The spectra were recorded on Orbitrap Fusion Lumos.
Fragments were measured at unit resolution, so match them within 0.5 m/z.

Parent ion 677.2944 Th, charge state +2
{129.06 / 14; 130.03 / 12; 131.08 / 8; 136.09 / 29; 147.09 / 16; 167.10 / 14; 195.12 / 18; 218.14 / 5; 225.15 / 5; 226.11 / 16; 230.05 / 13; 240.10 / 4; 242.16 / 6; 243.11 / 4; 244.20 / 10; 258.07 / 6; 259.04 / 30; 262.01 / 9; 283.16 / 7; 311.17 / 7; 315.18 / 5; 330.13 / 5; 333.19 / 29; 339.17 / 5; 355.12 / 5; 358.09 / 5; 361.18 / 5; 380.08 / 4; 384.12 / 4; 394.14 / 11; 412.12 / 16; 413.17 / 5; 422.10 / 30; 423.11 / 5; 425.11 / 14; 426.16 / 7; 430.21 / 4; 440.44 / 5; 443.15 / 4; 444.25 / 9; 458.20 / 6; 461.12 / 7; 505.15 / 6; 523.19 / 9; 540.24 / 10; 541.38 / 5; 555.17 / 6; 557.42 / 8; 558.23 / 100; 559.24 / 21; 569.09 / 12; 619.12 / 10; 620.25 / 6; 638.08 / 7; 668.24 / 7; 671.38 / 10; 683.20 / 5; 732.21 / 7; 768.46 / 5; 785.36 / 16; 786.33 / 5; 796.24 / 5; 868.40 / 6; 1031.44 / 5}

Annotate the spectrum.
{"y1 +K": 147.09, "y3 +GE": 333.19, "y4 +Q": 461.12, "y5 +P": 558.23, "y6 +L": 671.38, "y7 +N": 785.36, "b2 +[Ammonia-loss]-QM[Oxidation]": 259.04, "b3 +Y": 422.10, "b4 +M[Oxidation]": 569.09, "b5 +N": 683.20, "b6 +L": 796.24, "y1-18": 129.06, "y2-18": 258.07, "y3-18": 315.18, "y4-18": 443.15, "y4-17": 444.25, "y5-18": 540.24, "y7-17": 768.46, "b2-17": 242.16, "a3": 394.14, "prec-18^2": 668.24, "immonium Y": 136.09, "b3 isotope": 423.11, "y5 isotope": 559.24, "y7 isotope": 786.33}

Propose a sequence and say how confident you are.
- [Ammonia-loss]-QM[Oxidation]YM[Oxidation]NLPQGEK (prob. 99%)

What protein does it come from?
Glutamine synthetase (Glul, P09606), residues 15 to 25.